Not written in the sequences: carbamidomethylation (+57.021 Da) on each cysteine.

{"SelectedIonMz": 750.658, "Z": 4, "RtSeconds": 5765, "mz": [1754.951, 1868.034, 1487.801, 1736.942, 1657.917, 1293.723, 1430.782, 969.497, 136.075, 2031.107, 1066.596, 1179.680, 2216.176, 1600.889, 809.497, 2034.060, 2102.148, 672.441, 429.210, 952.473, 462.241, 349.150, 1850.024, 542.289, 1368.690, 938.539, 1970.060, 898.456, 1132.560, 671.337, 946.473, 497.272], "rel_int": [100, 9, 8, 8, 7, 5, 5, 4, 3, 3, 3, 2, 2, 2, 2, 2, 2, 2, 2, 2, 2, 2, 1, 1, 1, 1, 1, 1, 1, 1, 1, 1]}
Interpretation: LSNNIEINAYIPGIGHNLQEHSVVLVR (confident, 99%)
PTMs: none | Theoretical neutral mass: 2998.5989 Da | Bond coverage: 18 of 26 | Organism: Staphylococcus aureus | Order taken from the database: L1-N4, S22-R27
Annotated peaks: 136.08 immonium Y | 349.15 int. NAY | 429.21 b4+ | 462.24 int. PGIGH | 542.29 b5+ | 671.34 b6+ | 672.44 y6+ | 809.50 y7+ | 898.46 b8+ | 938.54 y8+ | 952.47 b9-NH3+ | 969.50 b9+ | 1066.60 y9+ | 1132.56 b10+ | 1179.68 y10+ | 1293.72 y11+ | 1430.78 y12+ | 1487.80 y13+ | 1600.89 y14+ | 1657.92 y15+ | 1736.94 y16-H2O+ | 1754.95 y16+ | 1850.02 y17-H2O+ | 1868.03 y17+ | 2031.11 y18+ | 2102.15 y19+ | 2216.18 y20+

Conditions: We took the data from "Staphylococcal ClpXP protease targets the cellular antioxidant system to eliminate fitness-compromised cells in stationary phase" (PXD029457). The sample analysed here came from Staphylococcus aureus. Digestion protease: trypsin. What were the spectra measured on? Orbitrap Fusion Lumos.